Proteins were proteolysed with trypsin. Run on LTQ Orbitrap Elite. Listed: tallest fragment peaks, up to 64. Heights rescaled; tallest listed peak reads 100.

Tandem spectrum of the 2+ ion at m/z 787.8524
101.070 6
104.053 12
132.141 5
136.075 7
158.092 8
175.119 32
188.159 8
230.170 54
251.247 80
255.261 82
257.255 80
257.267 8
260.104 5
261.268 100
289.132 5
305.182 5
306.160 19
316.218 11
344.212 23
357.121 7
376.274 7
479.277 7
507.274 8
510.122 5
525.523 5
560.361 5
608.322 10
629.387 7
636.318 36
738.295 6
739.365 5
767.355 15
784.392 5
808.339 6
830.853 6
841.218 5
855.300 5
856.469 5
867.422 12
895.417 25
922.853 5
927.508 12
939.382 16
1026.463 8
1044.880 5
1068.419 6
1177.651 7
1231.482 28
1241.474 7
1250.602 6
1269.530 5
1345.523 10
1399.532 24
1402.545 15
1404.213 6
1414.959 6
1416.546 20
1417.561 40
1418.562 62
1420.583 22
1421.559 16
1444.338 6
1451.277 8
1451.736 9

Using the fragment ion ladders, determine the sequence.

With a charge of 2+, the precursor at m/z 787.8524 amounts to 1573.690 Da as a neutral molecule.

The y-ion series, read from the C-terminus, with a start of 19.018 (water plus a proton):
y1 175.119: +156.101 = R
y2 306.160: +131.041 = M
y(n) 808.339: +502.179 = a gap, not read here
y(n) 939.382: +131.043 = M
y(n) 1068.419: +129.037 = E
y(n) 1231.482: +163.063 = Y
Intact peptide (MH+) less the final y ion: 343.22 = N with the terminal +229.16

In the b series, reading runs from the N-terminus and begins at a proton (1.007):
b1 344.212: +343.205 = N with the terminal +229.16
b2 507.274: +163.062 = Y
b3 636.318: +129.044 = E
b4 767.355: +131.037 = M
b5 895.417: +128.062 = Q
b6 1026.463: +131.046 = M
b8 1269.530: +243.067 = tentatively D + Q, or E + N, order unknown
The gap from the last b ion to the whole peptide (MH+, less water) is 287.16, which corresponds to tentatively M + R, order unknown

The steps fix [TMT6plex]-NYEMQM<gap 243.067>MR, where a mass stands for residues that they leave open.

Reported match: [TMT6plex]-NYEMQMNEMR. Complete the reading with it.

243.067: NE, 243.086 by calculation
The peptide's calculated mass is 1573.689 Da.

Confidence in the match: almost certain
Annotation:
101.07	imm(Q)
104.05	imm(M)
136.08	imm(Y)
158.09	y1-NH3
175.12	y1
230.17	whole tag
289.13	y2-NH3
306.16	y2
316.22	a1
344.21	b1
479.28	a2
507.27	b2
608.32	a3
636.32	b3
739.37	a4
767.36	b4
808.34	y6
867.42	a5
895.42	b5
939.38	y7
1026.46	b6
1068.42	y8
1231.48	y9
1269.53	b8